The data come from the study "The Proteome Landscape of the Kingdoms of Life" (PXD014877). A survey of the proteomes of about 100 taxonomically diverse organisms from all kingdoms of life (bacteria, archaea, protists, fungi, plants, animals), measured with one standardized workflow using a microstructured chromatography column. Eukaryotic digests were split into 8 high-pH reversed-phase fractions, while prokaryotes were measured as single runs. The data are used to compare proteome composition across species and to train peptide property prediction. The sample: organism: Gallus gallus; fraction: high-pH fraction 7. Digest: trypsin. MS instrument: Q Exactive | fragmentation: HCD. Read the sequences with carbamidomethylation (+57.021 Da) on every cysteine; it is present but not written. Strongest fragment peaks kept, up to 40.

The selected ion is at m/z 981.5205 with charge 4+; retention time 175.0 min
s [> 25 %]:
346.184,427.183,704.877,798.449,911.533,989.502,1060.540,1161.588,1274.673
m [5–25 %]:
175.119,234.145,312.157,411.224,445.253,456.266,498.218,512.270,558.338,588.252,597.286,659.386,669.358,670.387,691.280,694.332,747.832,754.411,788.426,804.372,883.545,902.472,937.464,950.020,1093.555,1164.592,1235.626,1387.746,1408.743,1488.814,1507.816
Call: RVEATLQLPVDDAVISESTPIAETILTASNETLVGNR, probability 99%
Elemental formula: C168H284N46O61
Precursor error: -0.2 ppm
Cleavages seen: 20 of 36
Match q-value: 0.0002
Order not fixed by the main ion series: R1-L6, P9-D12, I15-T19, P20-E23, G35-N36
Fragment ions: 175.119 -> y1; 312.157 -> internal-PVD; 346.184 -> y3; 411.224 -> internal-PIAE; 427.183 -> internal-PVDD; 445.253 -> y4; 456.266 -> b8 2+; 498.218 -> internal-PVDDA; 512.270 -> internal-PIAET; 558.338 -> y5; 597.286 -> internal-PVDDAV; 659.386 -> y6; 669.358 -> b12 2+; 670.387 -> b6; 704.877 -> b13 2+; 754.411 -> b14 2+; 788.426 -> y7; 798.449 -> b7; 902.472 -> y8; 911.533 -> b8; 950.020 -> y18 2+; 989.502 -> y9; 1060.540 -> y10; 1161.588 -> y11; 1274.673 -> y12; 1387.746 -> y13; 1408.743 -> b13; 1488.814 -> y14; 1507.816 -> b14